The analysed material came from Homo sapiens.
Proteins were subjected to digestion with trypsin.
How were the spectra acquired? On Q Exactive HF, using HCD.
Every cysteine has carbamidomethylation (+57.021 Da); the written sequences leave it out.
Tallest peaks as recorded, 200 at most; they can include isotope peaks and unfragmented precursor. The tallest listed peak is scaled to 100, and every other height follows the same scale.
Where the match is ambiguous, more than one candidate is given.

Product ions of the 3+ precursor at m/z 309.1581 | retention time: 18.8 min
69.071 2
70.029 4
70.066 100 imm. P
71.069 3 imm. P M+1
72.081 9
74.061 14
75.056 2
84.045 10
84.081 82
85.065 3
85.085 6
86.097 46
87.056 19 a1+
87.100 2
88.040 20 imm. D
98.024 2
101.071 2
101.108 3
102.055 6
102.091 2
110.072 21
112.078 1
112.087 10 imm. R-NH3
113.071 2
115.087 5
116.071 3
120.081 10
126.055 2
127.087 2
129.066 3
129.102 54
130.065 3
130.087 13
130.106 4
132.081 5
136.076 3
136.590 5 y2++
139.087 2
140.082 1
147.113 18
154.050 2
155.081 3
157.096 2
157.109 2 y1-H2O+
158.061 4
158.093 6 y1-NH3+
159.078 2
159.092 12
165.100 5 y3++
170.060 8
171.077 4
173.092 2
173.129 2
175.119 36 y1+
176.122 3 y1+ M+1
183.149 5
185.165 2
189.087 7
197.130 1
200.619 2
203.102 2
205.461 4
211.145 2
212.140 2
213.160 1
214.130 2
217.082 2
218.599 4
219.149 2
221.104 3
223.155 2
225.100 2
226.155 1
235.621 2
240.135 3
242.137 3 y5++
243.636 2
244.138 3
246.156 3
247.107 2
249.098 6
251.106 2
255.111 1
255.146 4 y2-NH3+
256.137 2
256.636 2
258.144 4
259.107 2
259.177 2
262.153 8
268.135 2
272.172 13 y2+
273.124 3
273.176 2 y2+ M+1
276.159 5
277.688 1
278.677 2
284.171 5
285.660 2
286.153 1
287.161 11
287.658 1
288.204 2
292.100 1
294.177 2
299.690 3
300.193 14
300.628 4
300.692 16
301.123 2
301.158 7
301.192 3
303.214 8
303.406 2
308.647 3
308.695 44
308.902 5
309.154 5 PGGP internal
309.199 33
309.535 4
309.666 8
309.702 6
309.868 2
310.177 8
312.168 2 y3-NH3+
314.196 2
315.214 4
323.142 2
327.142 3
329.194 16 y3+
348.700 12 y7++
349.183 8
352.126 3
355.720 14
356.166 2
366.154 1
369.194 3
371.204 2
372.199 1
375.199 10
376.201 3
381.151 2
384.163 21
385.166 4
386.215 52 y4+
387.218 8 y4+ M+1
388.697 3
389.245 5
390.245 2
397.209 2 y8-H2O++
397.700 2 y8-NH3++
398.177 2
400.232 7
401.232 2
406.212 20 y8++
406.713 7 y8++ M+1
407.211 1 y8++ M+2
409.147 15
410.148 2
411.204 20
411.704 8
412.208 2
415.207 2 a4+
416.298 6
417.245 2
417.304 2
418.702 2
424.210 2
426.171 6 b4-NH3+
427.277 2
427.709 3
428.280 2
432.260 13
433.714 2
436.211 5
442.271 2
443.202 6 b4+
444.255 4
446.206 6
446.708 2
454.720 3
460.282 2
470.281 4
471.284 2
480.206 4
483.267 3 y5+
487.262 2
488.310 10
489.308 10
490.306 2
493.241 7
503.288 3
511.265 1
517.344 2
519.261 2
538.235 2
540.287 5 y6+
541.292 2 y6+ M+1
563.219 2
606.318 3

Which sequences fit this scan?
NDRGPGGPR (prob. 0.99)

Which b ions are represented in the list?
b4.

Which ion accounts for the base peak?
The peak at m/z 70.066 is imm. P: the immonium ion of proline.

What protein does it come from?
Ras GTPase-activating protein-binding protein 2 (G3BP2, Q9UN86), residues 430 to 438.

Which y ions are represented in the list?
y1, y2, y3, y4, y5, y6, y7 and y8.